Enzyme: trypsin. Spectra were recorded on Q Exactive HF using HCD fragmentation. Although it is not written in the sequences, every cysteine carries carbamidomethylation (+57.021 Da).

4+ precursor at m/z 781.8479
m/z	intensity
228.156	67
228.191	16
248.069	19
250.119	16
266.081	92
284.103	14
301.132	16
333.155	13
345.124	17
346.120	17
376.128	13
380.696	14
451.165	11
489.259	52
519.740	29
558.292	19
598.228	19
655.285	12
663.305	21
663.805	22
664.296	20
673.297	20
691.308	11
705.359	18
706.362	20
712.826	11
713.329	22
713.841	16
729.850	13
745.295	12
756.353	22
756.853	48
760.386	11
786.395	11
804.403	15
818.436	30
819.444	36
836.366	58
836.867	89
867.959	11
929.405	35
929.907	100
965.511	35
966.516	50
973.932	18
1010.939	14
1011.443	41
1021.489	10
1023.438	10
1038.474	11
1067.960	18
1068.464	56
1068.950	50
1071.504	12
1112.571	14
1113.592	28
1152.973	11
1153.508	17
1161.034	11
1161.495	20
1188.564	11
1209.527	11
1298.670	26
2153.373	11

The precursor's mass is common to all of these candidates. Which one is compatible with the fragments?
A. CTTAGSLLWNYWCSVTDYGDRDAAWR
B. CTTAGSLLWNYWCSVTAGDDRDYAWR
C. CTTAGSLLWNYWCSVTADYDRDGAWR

Candidate C. The b and y ion matches total 9 for A, 10 for B and 15 for C.

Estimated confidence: 0.99
Labelled peaks:
m/z 836.867: y14++ iso1
m/z 836.366: y14++
m/z 489.259: y4
m/z 929.405: y15++
m/z 519.740: y8++
m/z 663.805: y11++ iso1
m/z 756.353: y13++
m/z 663.305: y11++
m/z 673.297: b7-H2O
m/z 1067.960: y17++
m/z 1153.508: y9
m/z 345.124: b3-H2O
m/z 804.403: b8
m/z 1010.939: y16++
m/z 380.696: y6++
m/z 712.826: y12++
m/z 1038.474: y8
m/z 760.386: y6
m/z 691.308: b7
m/z 786.395: b8-H2O
Probable co-eluting peptide: SGGKLDFLFFGQCS, charge 2, m/z 781.87; its peaks: y2 266.081, y4 451.165, b6 558.292, y5 598.228, b7 705.359, b9 965.511